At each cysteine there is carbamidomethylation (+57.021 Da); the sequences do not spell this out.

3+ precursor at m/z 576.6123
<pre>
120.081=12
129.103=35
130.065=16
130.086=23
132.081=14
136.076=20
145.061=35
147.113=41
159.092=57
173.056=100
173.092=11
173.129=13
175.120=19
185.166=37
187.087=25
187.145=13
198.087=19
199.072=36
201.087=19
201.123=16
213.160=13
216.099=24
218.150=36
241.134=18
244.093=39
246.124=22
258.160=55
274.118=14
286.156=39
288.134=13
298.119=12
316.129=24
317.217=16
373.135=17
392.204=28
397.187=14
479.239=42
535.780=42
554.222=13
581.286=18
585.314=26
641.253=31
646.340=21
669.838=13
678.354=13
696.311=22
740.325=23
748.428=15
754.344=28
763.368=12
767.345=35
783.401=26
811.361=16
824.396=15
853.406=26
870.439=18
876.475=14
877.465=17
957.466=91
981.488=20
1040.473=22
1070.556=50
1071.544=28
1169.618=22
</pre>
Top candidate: N[Deamidated]GAEWVISSHDDVVAK
Confidence: good, 95%
Mods: deamidation on N1
Calculated monoisotopic mass: 1726.8162 Da
Mass error: -0.7 ppm
Matched intensity: 68%
Cleavages seen: 12 of 15
Residues whose order the peaks leave open: N1-G2, D11-V13
Peaks accounted for: [(173.056, "b2"), (957.466, "y9"), (159.092, "immonium W"), (258.160, "WV-28 internal"), (1070.556, "y10"), (535.780, "y10^2+"), (479.239, "y9^2+"), (147.113, "y1"), (244.093, "b3"), (286.156, "WV internal"), (185.166, "VI-28 internal"), (218.150, "y2"), (145.061, "a2"), (129.103, "y1-18"), (641.253, "b6-17"), (392.204, "y7^2+"), (754.344, "b7-17"), (585.314, "y11^2+"), (783.401, "y7"), (853.406, "y8-17"), (216.099, "a3"), (316.129, "EW internal"), (130.086, "y1-17"), (1169.618, "y11"), (646.340, "y6"), (201.087, "AE internal"), (870.439, "y8"), (373.135, "b4"), (201.123, "y2-17"), (317.217, "y3"), (678.354, "y12^2+"), (288.134, "EW-28 internal"), (213.160, "VI internal"), (669.838, "y12-17^2+"), (298.119, "EW-18 internal"), (173.092, "AE-28 internal")]

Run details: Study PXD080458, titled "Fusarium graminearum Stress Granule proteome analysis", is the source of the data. The analysed material came from Fusarium graminearum. Experimental condition: extract: stress granule-enriched fraction. Cleaved with trypsin. Acquired on Q Exactive.